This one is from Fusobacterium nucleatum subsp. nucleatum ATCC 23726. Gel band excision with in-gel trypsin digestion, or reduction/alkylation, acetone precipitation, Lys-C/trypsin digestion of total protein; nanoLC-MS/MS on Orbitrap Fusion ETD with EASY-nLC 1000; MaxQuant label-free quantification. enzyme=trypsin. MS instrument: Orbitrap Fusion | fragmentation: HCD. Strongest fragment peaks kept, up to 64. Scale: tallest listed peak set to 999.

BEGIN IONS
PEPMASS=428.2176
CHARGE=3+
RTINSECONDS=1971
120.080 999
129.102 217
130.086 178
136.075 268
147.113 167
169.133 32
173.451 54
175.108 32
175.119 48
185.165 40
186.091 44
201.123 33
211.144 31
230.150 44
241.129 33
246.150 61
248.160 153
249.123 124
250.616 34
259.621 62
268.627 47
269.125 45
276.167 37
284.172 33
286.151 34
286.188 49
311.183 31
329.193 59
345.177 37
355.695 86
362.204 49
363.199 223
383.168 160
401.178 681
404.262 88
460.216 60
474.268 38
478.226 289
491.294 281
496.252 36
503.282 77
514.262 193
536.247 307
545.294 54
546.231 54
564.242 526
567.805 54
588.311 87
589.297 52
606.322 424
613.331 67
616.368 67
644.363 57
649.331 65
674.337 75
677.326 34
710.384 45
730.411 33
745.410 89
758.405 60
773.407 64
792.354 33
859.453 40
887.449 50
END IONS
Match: ERDYIDSTRK
Confidence: almost certain
Mods: none; Calculated monoisotopic mass: 1281.6313 Da; Share of listed intensity explained: 51%; Bond coverage: 7 of 9; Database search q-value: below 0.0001; Neutral mass: 1281.631 Da; Order taken from the database: E1-R2, T8-R9
What each peak is:
129.102	y1-H2O
130.086	y1-NH3
136.075	imm Y
147.113	y1
246.150	y4^2
269.125	b2-NH3
286.151	b2
286.188	y2-NH3
383.168	b3-H2O
401.178	b3
404.262	y3
460.216	internal DSTR
474.268	y4-NH3
491.294	y4
536.247	a4
546.231	b4-H2O
564.242	b4
588.311	y5-H2O
589.297	y5-NH3
606.322	y5
649.331	a5
677.326	b5
792.354	b6